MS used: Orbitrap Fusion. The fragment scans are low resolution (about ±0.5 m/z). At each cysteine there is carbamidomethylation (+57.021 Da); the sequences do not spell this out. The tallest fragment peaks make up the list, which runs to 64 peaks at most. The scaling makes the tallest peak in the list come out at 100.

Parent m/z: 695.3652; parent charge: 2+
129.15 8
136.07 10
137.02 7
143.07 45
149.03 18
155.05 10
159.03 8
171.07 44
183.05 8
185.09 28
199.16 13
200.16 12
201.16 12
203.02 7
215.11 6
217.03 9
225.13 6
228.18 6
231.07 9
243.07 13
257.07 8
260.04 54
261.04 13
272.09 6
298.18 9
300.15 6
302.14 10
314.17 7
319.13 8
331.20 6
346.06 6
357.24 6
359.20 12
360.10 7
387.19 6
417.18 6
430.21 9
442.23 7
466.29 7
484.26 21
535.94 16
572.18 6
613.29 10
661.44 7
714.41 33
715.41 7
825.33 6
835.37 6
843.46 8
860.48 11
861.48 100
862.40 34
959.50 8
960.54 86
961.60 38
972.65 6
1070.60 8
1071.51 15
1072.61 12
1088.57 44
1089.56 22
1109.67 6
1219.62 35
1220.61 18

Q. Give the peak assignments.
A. 143.07 a2; 159.03 immonium W; 171.07 b2; 185.09 y1; 298.18 y2; 302.14 b3; 430.21 b4; 466.29 y3-H2O; 484.26 y3; 535.94 y8-H2O 2+; 613.29 y4; 714.41 y5; 715.41 y5 isotope; 843.46 y6-H2O; 861.48 y6; 862.40 y6 isotope; 960.54 y7; 961.60 y7 isotope; 1070.60 y8-H2O; 1071.51 y8-NH3; 1072.61 y8-NH3 isotope; 1088.57 y8; 1089.56 y8 isotope; 1219.62 y9; 1220.61 y9 isotope

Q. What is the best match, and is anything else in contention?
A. AVMQVFTEWLR(+10) (99%)

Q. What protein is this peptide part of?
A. Integrator complex assembly factor BRAT1 (BRAT1, Q6PJG6), residues 611 to 621.

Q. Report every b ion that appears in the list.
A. b2, b3 and b4.